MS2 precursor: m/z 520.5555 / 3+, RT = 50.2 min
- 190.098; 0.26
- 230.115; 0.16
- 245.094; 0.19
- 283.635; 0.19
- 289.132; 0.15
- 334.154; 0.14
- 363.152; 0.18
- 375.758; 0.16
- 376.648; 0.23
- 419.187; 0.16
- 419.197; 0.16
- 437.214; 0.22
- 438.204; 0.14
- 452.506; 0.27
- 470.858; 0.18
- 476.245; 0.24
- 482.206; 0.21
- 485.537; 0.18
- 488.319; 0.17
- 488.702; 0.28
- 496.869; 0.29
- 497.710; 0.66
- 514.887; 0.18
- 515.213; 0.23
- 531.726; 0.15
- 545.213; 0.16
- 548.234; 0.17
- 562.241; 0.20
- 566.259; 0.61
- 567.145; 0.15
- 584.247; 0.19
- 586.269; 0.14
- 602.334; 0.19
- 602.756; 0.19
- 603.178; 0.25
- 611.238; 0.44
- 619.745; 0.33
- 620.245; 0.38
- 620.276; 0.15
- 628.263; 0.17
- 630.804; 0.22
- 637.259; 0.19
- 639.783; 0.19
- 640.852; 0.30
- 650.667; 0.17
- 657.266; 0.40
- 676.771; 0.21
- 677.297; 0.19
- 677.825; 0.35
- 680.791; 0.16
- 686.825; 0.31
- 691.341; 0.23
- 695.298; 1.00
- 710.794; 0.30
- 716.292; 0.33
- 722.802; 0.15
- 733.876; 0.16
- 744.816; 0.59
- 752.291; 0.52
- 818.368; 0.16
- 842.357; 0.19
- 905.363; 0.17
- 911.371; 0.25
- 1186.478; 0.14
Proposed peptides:
1) AGTQIENIEEDFR with a calcium ion in place of two protons (+37.947 Da) (unlocalised)	0.90
Precursor neutral mass: 1558.645 Da
Identified fragments: 230.115 b3, 283.635 y4^2, 419.197 y3-18, 437.214 y3, 514.887 precursor-17^3, 545.213 y8^2, 566.259 y4, 620.245 b6-18, 657.266 y10-17^2, 677.297 y5-18, 695.298 y5, 744.816 y12^2, 752.291 b7

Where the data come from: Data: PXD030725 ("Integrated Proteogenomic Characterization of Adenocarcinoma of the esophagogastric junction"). The material is from Homo sapiens. The sample: material: esophagogastric junction tissue. The proteins had been digested by trypsin. Instrument | autoflex.